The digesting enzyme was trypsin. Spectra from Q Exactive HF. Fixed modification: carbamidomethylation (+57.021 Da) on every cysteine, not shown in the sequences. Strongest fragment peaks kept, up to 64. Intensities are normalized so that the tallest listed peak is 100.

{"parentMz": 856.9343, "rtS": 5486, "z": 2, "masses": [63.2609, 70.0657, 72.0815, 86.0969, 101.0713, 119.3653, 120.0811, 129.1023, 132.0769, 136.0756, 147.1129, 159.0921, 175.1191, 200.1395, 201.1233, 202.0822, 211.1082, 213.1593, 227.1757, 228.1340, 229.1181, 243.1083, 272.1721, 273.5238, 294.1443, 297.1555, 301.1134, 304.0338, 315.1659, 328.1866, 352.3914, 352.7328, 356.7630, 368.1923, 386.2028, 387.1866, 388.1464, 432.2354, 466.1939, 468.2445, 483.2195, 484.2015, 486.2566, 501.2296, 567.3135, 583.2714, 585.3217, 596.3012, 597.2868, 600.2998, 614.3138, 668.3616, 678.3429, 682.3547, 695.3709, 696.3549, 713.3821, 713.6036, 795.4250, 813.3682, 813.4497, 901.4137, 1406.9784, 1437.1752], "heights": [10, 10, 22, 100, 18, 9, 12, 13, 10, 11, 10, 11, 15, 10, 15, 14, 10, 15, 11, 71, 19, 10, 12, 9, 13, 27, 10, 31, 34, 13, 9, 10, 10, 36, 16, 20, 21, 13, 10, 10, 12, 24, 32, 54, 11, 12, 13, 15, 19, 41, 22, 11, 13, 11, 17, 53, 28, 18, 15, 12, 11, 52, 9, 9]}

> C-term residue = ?
That is arginine (R).

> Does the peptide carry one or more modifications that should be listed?
The answer is no.

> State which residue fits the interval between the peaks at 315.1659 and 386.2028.
Taking the difference yields 71.0369, in agreement with alanine (A), residue mass 71.0371.

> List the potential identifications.
LNSADLVVPNEEAWR (prob. 99%)

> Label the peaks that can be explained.
175.1191 is y1, 432.2354 is y3, 901.4137 is y7, 228.1340 is b2, 315.1659 is b3, 386.2028 is b4, 501.2296 is b5, 614.3138 is b6, 713.3821 is b7, 211.1082 is b2-NH3, 297.1555 is b3-H2O, 368.1923 is b4-H2O, 483.2195 is b5-H2O, 484.2015 is b5-NH3, 596.3012 is b6-H2O, 597.2868 is b6-NH3, 695.3709 is b7-H2O, 696.3549 is b7-NH3, 795.4250 is b8-NH3, 200.1395 is a2, 201.1233 is DL-CO internal, 202.0822 is NS internal, 213.1593 is LV internal, 229.1181 is DL internal, 328.1866 is DLV internal, 387.1866 is SADL internal, 388.1464 is NSAD internal, 70.0657 is P immonium, 72.0815 is V immonium, 86.0969 is L/I immonium, 159.0921 is W immonium

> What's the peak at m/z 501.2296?
m/z 501.2296 is assigned as b5, that is, the first 5 residues (LNSAD), charge 1+.

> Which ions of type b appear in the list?
b2, b3, b4, b5, b6 and b7.

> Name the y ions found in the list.
y1, y3 and y7.